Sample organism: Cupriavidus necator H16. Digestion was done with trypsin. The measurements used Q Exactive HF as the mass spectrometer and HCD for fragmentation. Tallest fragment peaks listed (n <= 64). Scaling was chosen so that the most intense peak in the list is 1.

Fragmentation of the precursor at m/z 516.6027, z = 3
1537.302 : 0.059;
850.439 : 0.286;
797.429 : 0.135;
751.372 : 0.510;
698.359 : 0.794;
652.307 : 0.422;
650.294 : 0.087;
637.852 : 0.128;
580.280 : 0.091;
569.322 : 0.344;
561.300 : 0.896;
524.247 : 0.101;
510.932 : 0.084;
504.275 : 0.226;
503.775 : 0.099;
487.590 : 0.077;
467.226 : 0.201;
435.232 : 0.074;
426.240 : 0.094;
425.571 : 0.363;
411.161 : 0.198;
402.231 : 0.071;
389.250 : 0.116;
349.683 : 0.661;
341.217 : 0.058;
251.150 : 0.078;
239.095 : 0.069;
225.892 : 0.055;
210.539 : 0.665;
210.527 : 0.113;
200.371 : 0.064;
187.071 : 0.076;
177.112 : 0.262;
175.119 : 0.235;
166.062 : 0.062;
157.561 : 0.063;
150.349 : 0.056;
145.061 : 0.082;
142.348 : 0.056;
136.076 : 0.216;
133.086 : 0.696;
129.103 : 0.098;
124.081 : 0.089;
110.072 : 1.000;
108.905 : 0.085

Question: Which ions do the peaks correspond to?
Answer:
mz,ion
110.07,imm. H
145.06,b2
175.12,y1
187.07,internal GE
251.15,internal HL
341.22,internal LQV
349.68,y6^2
389.25,y3
411.16,b4
425.57,y11^3
487.59,y13^3
503.78,y9-H2O^2
504.28,y4
510.93,prec-NH3^3
524.25,b5
561.30,y5
569.32,y10^2
580.28,b11^2
637.85,y11^2
652.31,b6
698.36,y6
751.37,b7
797.43,y7
850.44,b8

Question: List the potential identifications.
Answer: SGEHLQVVHGDITR
Estimated confidence: 0.99